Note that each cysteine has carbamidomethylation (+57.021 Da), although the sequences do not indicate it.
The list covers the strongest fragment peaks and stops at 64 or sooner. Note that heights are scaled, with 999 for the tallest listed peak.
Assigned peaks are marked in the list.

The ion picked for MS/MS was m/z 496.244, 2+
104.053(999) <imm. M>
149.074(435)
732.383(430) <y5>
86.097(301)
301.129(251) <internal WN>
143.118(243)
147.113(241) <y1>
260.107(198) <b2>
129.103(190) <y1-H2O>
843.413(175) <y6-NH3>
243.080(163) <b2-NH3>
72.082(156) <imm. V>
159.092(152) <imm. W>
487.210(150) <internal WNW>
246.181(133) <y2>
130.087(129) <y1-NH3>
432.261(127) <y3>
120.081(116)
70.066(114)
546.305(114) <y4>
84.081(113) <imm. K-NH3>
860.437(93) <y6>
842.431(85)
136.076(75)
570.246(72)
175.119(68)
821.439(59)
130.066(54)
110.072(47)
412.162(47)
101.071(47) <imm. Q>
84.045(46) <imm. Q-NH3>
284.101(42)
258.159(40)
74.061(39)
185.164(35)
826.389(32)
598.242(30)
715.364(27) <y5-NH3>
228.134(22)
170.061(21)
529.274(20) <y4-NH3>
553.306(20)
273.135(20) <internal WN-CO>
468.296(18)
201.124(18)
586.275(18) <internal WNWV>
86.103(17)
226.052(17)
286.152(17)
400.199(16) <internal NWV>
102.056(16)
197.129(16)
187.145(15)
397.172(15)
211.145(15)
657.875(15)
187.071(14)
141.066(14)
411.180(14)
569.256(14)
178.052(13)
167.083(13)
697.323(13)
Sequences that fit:
- MQWNWVK - high
PTMs: none
Formula: C47H66N12O10S
Calculated monoisotopic mass: 990.4746 Da
Matched intensity: 64%
Cleavages seen: 6 of 6
Neutral mass: 990.473 Da
Termini: one end was not made by the enzyme

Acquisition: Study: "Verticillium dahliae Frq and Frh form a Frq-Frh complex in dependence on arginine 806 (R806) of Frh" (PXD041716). Origin (species): Verticillium dahliae JR2. Sample conditions: strain: JR2; material: mycelium; medium: simulated xylem medium; time: 2 days; extract: GFP pull-down eluate. The digesting enzyme was trypsin. Spectra were acquired on Q Exactive HF. The peak lists were processed by MaxQuant, which moves fragments of known charge to their 1+ m/z.